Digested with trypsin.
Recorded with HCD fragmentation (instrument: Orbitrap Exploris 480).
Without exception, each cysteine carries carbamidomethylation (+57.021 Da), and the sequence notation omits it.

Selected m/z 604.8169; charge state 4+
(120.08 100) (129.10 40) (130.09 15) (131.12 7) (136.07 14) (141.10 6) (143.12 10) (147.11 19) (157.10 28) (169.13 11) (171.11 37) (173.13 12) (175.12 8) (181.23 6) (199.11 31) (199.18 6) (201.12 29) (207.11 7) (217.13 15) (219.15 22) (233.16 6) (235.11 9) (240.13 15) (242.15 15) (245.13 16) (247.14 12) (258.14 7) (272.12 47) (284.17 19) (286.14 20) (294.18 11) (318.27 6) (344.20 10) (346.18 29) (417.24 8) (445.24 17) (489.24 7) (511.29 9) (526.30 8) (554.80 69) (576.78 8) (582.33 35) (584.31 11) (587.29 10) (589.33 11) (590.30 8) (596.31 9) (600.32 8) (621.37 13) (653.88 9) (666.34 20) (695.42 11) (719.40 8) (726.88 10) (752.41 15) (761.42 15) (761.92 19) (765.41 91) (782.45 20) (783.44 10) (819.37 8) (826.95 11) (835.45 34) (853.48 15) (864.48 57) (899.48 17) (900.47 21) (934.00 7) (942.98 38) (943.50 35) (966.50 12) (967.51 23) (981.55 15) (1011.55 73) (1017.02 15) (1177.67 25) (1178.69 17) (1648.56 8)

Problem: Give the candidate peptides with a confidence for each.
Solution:
* VGDLFSEFSEKPVGAASLAQVHK: confident

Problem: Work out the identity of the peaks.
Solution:
mz,ion
120.08,F immonium
129.10,a(2)
130.09,y(1)-NH3
147.11,y(1)
157.10,b(2)
272.12,b(3)
284.17,y(2)
286.14,internal GDL
511.29,y(4)
582.33,y(5)
589.33,y(12)^2
600.32,parent-H2O^4
695.42,y(6)
752.41,y(15)-H2O^2
761.42,y(15)^2
761.92,y(15)^2 iso1
765.41,y(7)-NH3
782.45,y(7)
853.48,y(8)
899.48,y(17)^2
934.00,y(18)-H2O^2
942.98,y(18)^2
981.55,y(10)
1177.67,y(12)

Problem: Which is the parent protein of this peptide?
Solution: ABC1 atypical kinase-like domain-containing protein (CELE_D2023.6, O17735), residues 148 to 170.

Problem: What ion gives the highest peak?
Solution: m/z 120.08, ion F immonium, the immonium ion of phenylalanine.

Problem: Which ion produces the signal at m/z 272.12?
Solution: mz=272.12; ion=b(3); description=the first 3 residues (VGD), charge 1+

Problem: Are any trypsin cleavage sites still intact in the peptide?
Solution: Missed cleavages: none.